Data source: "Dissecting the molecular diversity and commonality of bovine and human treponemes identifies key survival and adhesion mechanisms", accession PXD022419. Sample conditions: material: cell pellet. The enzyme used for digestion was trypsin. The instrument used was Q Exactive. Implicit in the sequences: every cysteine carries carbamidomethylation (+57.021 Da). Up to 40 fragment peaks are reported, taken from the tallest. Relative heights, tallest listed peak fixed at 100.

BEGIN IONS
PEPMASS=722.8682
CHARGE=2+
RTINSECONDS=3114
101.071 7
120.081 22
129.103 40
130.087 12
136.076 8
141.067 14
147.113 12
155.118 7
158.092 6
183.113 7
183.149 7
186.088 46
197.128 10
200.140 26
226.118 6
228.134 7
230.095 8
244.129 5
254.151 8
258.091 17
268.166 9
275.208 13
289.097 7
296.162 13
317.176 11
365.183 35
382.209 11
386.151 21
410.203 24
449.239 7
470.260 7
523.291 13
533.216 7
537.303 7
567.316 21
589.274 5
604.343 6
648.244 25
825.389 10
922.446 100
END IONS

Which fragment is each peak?
147.113 y1 +K | 275.208 y2 +K | 537.303 y4 +FD | 825.389 y6 +CQ | 922.446 y7 +P | 296.162 b3 +[-17.0265]-QLA | 410.203 b4 +N | 523.291 b5 +L | 129.103 y1-H2O | 130.087 y1-NH3 | 197.128 a2 | 268.166 a3 | 382.209 a4 | 386.151 int(PCQ) | 533.216 int(PCQF) | 648.244 int(PCQFD) | 101.071 imm. Q | 120.081 imm. F

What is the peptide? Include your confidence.
[-17.0265]-QLANLPCQFDKK, probability 0.99

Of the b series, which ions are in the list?
b3, b4 and b5.

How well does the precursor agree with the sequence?
theoretical_mz=722.8663; error=+2.6 ppm.

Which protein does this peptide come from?
Formimidoylglutamase (hutG, A0AAE6M9M9, Treponema phagedenis), residues 81 to 92.

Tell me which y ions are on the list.
y1, y2, y4, y6 and y7.